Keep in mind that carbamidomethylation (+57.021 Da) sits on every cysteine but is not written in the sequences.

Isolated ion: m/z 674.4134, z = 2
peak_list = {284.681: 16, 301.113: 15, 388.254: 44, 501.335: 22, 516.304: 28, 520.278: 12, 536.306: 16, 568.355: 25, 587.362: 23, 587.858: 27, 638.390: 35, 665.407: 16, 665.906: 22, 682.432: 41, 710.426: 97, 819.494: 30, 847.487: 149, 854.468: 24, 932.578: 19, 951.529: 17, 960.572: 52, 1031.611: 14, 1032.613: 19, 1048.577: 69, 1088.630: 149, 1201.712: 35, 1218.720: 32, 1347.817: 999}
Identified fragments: y(4) at 388.254 | y(5) +I at 501.335 | y(6) +H at 638.390 | b(5) at 568.355 | b(7) +AA at 710.426 | b(8) +H at 847.487 | b(9) +I at 960.572 | b(10) +A at 1031.611 | b(10)^2+ at 516.304 | b(11) +G at 1088.630 | b(12) +L at 1201.712 | b(11)-NH3^2+ at 536.306 | a(7) at 682.432 | a(8) at 819.494 | a(9) at 932.578 | parent-H2O^2+ at 665.407 | parent-NH3^2+ at 665.906 | parent at 1347.817
Potential peptides:
* RAVLQAAHIAGLK (confidence 0.99)
Modifications: none
Molecular formula: C60H106N20O15
Error: -1.8 ppm
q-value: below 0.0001
Stretches of unproven order: R1-Q5

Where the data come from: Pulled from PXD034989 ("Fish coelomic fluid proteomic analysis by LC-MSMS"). Protease: trypsin. Instrument = timsTOF Pro.